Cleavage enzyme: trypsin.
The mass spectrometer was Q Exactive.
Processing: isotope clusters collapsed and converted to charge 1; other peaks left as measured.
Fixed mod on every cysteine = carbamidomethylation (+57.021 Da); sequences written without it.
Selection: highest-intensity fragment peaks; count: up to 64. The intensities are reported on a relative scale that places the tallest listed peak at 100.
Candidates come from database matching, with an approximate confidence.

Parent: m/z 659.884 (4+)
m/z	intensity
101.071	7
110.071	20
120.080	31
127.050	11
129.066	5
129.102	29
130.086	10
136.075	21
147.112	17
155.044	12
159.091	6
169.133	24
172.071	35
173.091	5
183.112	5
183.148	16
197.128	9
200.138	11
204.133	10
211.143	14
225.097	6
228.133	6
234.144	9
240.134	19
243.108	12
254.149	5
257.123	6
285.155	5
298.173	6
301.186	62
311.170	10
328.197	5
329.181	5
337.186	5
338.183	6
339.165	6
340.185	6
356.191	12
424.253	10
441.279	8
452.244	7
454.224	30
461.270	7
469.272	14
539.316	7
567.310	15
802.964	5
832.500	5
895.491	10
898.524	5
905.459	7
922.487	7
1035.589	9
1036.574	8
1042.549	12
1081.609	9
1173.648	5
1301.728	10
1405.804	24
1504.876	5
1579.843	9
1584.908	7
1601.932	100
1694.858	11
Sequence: IGNALPLENIPVGTVIHNIELKPGK 99%
Chemical formula: C120H202N32O34 | Calculated mass: 2635.5061 Da | Share of listed intensity explained: 54% | Backbone bonds with an ion: 12 of 24 | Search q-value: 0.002 | Neutral mass: 2635.507 Da
Fragment ions: 110.07 = imm H, 129.10 = y1-H2O, 130.09 = y1-NH3, 147.11 = y1, 204.13 = y2, 243.11 = internal GNA, 254.15 = internal PVG, 285.16 = b3, 301.19 = y3, 328.20 = a4, 338.18 = b4-H2O, 339.17 = b4-NH3, 340.19 = internal PLE, 356.19 = b4, 424.25 = internal NIPV, 441.28 = a5, 452.24 = b5-NH3, 454.22 = internal PLEN, 469.27 = b5, 567.31 = internal PLENI, 898.52 = y8, 905.46 = b9-NH3, 922.49 = b9, 1035.59 = b10, 1405.80 = y13, 1504.88 = y14, 1584.91 = b16-NH3, 1601.93 = b16